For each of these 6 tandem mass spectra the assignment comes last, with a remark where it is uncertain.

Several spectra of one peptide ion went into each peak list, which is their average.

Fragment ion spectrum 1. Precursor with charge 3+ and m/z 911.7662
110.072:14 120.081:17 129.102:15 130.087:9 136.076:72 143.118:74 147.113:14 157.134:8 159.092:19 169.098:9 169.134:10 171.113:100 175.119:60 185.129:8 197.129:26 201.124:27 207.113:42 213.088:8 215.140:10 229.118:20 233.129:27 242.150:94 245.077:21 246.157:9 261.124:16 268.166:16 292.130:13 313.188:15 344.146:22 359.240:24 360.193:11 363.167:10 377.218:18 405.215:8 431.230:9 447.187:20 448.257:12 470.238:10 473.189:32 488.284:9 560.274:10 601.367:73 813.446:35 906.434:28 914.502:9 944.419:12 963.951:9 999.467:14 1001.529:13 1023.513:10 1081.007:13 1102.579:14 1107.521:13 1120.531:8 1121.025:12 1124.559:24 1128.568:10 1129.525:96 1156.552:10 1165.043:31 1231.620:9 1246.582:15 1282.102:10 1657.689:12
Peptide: GLAYAPYADLVWC[+57.0215]ETSTPDLELAR plus a sodium ion in place of a proton (+21.982 Da), site not determined 0.99
Assignments: 175.119: y1, 246.157: y2, 359.240: y3, 488.284: y4, 601.367: y5, 813.446: y7, 914.502: y8, 1001.529: y9, 1102.579: y10, 1231.620: y11, 963.951: y16^2, 999.467: y17^2, 1081.007: y18^2, 1129.525: y19^2, 1165.043: y20^2, 1246.582: y21^2, 1282.102: y22^2, 171.113: b2, 242.150: b3, 405.215: b4, 944.419: b9, 1156.552: b11, 1120.531: y19-18^2, 1121.025: y19-17^2, 143.118: a2, 377.218: a4, 1128.568: a11, 157.134: int. LA-28, 169.098: int. AP, 185.129: int. LA, 201.124: int. DL-28, 213.088: int. PD, 229.118: int. DL, 233.129: int. PY-28, 261.124: int. PY, 136.076: imm(Y), 159.092: imm(W)

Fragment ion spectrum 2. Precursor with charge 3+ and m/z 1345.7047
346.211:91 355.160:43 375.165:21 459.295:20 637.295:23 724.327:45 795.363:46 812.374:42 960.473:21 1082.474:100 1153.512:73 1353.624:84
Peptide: VVFIPNYSVSLAQLIIPAADLSEQISLAGTEASGTSNMK 0.60; something else 0.40
Assignments: 637.295: y6, 724.327: y7, 795.363: y8, 1082.474: y11, 1153.512: y12, 1353.624: y14, 346.211: b3, 459.295: b4, 375.165: y3-17, 355.160: int. PAAD

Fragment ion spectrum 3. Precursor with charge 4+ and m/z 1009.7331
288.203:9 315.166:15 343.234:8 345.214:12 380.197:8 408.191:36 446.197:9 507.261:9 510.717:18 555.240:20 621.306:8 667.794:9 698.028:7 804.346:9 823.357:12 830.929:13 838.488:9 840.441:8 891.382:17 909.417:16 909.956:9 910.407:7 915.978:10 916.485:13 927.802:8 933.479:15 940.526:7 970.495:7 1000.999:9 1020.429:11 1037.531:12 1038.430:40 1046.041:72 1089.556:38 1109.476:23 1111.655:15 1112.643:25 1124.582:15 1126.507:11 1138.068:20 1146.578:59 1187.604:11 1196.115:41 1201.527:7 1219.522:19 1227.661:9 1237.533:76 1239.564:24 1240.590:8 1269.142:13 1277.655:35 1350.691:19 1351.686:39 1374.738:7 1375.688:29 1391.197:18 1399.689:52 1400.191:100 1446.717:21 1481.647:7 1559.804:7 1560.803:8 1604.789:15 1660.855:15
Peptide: YPTAGSSSASEAQPFYVN[+0.9840]SPYGITLAHNGNLTNAHELR 0.60; YPTAGSSSASEAQ[+0.9840]PFYVNSPYGITLAHNGNLTNAHELR 0.30
Localization is not certain.
Assignments under the best match: 288.203: y2, 840.441: y7, 1124.582: y10, 1375.688: y12, 1446.717: y13, 1559.804: y14, 1660.855: y15, 830.929: y15^2, 915.978: y17^2, 1046.041: y19^2, 1089.556: y20^2, 1351.686: y24^2, 1400.191: y25^2, 1038.430: b11, 1109.476: b12, 1237.533: b13, 1481.647: b15, 1037.531: y19-17^2, 1138.068: y21-18^2, 1187.604: y22-18^2, 1269.142: y23-18^2, 1391.197: y25-18^2, 804.346: b9-18, 891.382: b10-18, 1020.429: b11-18, 1219.522: b13-18, 380.197: int. HEL, 408.191: int. PFY, 507.261: int. PFYV, 916.485: y17^2 isotope, 1560.803: y14 isotope

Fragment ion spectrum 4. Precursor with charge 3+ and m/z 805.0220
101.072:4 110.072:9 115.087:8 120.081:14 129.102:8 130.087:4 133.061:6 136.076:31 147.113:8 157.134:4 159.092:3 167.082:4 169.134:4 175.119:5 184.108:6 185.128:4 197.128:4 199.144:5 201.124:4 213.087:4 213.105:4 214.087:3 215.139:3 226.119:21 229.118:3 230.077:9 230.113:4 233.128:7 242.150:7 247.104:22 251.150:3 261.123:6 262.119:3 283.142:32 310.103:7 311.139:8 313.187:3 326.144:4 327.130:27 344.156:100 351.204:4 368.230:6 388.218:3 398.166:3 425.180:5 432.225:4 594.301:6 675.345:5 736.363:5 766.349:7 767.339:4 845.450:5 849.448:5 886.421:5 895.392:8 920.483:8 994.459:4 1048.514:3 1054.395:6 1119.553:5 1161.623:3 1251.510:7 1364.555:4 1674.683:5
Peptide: YFNPVGAHPSGDMGEDPQGIPNN 0.90
PTMs: none
Residues the ladder does not order: Y1-F2, P4-H8, P9-D16, P17-I20
Assignments: 133.061: y1, 247.104: y2, 344.156: y3, 311.139: b2, 425.180: b3, 886.421: b8, 1674.683: b16, 230.077: y2-17, 326.144: y3-18, 327.130: y3-17, 283.142: a2, 169.134: int. PV-28, 197.128: int. PV, 213.087: int. DP, 226.119: int. PQ, 262.119: int. FN, 398.166: int. DPQG, 101.072: imm(Q), 110.072: imm(H), 120.081: imm(F), 136.076: imm(Y)

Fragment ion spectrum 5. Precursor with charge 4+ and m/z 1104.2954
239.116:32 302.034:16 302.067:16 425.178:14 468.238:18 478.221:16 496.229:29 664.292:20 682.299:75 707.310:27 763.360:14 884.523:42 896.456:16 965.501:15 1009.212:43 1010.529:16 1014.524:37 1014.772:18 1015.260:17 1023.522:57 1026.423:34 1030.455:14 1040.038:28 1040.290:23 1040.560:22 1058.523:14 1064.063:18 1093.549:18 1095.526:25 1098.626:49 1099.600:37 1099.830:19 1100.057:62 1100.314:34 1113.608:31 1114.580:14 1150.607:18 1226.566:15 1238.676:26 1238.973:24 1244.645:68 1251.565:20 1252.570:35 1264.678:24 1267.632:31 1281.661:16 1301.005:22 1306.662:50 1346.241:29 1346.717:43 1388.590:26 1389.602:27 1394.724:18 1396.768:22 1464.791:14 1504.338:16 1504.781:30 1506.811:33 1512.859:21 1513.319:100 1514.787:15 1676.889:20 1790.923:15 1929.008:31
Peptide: WATHGEPSEAN[+0.9840]AHPHVSEHIVVVHN[+0.9840]GIIENHEPLREELK 0.90
PTMs: deamidation on N11 and deamidation on N25
Residues the ladder does not order: W1-A2, G5-E6, P7-A12, H15-V16, S17-E18, H19-I20, G26-I27, I28-E29, H31-E32, P33-K39
Assignments: 884.523: y7, 1150.607: y9, 1264.678: y10, 1506.811: y12, 1676.889: y14, 896.456: y15^2, 1929.008: y16, 1014.524: y17^2, 1064.063: y18^2, 1113.608: y19^2, 1238.676: y21^2, 1346.717: y23^2, 1464.791: y25^2, 1513.319: y26^2, 1009.212: y26^3, 1014.772: y36^4, 1040.038: y37^4, 496.229: b4, 682.299: b6, 1252.570: b12, 1389.602: b13, 763.360: b21^3, 1504.338: y26-18^2, 1504.781: y26-17^2, 478.221: b4-18, 664.292: b6-18, 468.238: a4, 1099.830: prec-18^4, 1100.057: prec-17^4, 239.116: int. TH, 425.178: int. THGE, 1040.290: y37^4 isotope, 1100.314: prec-17^4 isotope

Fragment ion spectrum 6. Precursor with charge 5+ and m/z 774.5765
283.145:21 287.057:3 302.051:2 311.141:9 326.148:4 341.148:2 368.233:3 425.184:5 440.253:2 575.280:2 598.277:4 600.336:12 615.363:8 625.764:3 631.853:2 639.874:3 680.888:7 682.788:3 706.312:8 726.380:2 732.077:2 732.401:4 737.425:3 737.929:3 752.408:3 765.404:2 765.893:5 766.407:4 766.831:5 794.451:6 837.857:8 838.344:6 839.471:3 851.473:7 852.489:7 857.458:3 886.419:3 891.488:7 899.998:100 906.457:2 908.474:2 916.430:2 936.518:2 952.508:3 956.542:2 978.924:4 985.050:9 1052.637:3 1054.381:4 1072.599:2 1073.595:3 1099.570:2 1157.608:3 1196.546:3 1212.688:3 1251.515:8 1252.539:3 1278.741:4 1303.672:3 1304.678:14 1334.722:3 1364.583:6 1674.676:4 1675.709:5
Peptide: YFNPVGAHPSGDMGEDPQ[+0.9840]GIPNNLMPYIAQVAVGRR 0.65; YFN[+0.9840]PVGAHPSGDMGEDPQGIPNNLMPYIAQVAVGRR 0.25
Localization is not certain.
Assignments under the best match: 615.363: y11^2, 680.888: y12^2, 737.425: y13^2, 794.451: y14^2, 851.473: y15^2, 899.998: y16^2, 600.336: y16^3, 956.542: y17^2, 985.050: y18^2, 732.401: y20^3, 311.141: b2, 425.184: b3, 886.419: b8, 1674.676: b16, 837.857: b16^2, 1212.688: y11-17, 891.488: y16-17^2, 283.145: a2, 326.148: int. PNN, 737.929: y13^2 isotope

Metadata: The sample was taken from Escherichia coli. Fragmentation type: HCD.